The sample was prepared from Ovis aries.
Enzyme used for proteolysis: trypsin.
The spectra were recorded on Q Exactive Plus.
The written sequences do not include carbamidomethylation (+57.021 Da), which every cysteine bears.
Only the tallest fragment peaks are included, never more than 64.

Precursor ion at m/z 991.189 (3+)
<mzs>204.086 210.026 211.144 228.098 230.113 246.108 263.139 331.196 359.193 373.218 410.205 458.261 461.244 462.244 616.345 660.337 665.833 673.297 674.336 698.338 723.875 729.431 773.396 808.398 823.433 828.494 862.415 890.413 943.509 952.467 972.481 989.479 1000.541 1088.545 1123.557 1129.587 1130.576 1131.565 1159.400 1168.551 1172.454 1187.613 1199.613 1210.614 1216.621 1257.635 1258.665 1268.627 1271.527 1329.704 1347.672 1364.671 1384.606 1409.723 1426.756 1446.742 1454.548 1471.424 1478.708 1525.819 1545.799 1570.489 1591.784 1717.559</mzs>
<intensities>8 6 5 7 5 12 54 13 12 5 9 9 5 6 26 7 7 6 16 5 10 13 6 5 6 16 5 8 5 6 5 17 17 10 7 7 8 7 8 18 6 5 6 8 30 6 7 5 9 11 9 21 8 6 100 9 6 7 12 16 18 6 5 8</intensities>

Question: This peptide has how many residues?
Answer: The peptide has 30 residues.

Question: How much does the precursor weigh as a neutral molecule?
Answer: It is 2970.545 Da, since (m/z − 1.00728) × 3 gives that value.

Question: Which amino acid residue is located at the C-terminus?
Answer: Arginine, written R.

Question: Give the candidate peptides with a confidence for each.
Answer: TSGLVVESGHGVSHVVPISEGDVLPGLSSR
Est. probability: 99%

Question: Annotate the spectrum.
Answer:
211.14	internal PI
228.10	b3-H2O
246.11	b3
331.20	a4
359.19	b4
458.26	b5
616.35	y6
674.34	b14 2+
723.88	b15 2+
729.43	y7
773.40	b8
828.49	y8
943.51	y9
1000.54	y10
1123.56	b12
1129.59	y11
1210.61	b13
1216.62	y12
1257.64	y25 2+
1329.70	y13
1347.67	b14
1409.72	y14-NH3
1426.76	y14
1446.74	b15
1525.82	y15
1545.80	b16